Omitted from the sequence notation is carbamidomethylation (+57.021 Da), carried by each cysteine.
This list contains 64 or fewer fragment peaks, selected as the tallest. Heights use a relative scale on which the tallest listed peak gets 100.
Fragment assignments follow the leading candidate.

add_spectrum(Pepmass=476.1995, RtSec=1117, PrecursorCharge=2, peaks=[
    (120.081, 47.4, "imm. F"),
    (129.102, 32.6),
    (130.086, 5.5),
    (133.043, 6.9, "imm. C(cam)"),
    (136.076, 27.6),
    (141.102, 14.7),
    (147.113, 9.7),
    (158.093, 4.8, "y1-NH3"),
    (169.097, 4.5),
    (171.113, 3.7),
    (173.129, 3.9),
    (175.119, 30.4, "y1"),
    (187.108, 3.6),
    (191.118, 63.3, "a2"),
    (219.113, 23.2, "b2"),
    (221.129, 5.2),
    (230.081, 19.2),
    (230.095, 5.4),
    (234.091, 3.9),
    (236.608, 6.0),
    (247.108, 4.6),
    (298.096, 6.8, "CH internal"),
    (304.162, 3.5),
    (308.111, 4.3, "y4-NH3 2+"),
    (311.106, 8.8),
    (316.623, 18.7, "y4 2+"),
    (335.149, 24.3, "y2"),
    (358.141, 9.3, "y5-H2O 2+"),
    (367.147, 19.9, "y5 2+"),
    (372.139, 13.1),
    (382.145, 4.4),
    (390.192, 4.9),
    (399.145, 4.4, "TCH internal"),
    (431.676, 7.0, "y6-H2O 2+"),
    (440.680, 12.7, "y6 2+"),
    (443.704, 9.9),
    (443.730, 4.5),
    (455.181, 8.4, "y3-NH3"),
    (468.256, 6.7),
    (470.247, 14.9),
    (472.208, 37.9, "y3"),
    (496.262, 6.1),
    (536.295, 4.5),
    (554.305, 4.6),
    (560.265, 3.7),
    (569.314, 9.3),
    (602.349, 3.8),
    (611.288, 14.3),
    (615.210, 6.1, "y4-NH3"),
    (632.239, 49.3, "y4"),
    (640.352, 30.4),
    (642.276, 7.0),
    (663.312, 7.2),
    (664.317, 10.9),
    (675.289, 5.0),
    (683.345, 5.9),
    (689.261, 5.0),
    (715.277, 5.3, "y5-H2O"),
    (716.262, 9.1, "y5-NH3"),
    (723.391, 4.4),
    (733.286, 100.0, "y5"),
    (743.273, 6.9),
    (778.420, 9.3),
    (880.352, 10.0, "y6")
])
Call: AFTCHCR [almost certain, 99%]
Mods: only the fixed ones
Cleavages seen: 6 of 6
From protein: Defensin-6 (DEFA6, Q01524)
Organism: Homo sapiens
Neutral mass: 950.384 Da

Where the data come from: Sample source (organism): Homo sapiens. Conditions of this sample: clinical group: histologically normal; time: fetal; material: gut; extract: basic reversed-phase peptide fractionation; method: basic reversed-phase fractionation, LTQ Orbitrap Elite; fraction: 16. The digestion used trypsin. For these spectra the fragmentation method was HCD.